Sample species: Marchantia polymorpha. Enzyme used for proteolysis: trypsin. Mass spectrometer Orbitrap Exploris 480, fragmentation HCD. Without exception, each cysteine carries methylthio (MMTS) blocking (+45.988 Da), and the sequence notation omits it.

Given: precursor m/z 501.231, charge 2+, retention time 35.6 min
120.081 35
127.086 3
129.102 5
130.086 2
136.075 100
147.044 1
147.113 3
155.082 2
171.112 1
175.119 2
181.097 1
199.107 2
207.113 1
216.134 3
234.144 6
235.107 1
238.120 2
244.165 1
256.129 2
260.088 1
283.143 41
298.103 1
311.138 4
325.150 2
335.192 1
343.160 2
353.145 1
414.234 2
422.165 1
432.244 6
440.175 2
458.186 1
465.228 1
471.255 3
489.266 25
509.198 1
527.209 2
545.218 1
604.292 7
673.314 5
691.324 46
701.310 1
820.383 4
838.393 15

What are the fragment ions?
136.08 (imm. Y); 691.32 (y7); 283.14 (a2); 120.08 (imm. F); 489.27 (y5); 838.39 (y8); 604.29 (y6); 234.14 (y2); 432.24 (y4); 673.31 (y7-18); 129.10 (y1-18); 311.14 (b2); 820.38 (y8-18); 127.09 (internal-GP-28); 147.11 (y1); 471.26 (y5-18); 216.13 (y2-18); 238.12 (internal-GPT-18); 155.08 (internal-GP); 130.09 (y1-17); 343.16 (internal-GPTS); 256.13 (internal-GPT); 199.11 (internal-PT); 414.23 (y4-18); 207.11 (internal-FS-28); 171.11 (internal-PT-28); 235.11 (internal-FS); 181.10 (internal-PT-18); 335.19 (y3); 260.09 (internal-SDG)

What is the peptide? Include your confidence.
YFSDGPTSK
P(correct): 99%

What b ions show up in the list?
b2.

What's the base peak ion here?
The signal at m/z 136.075 corresponds to imm. Y, namely the immonium ion of tyrosine.

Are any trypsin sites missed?
None were missed.

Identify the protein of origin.
RRM domain-containing protein (AXG93_412s1230, A0A176VMV3), residues 1213 to 1221 (not unique: other genes encoding it, 1).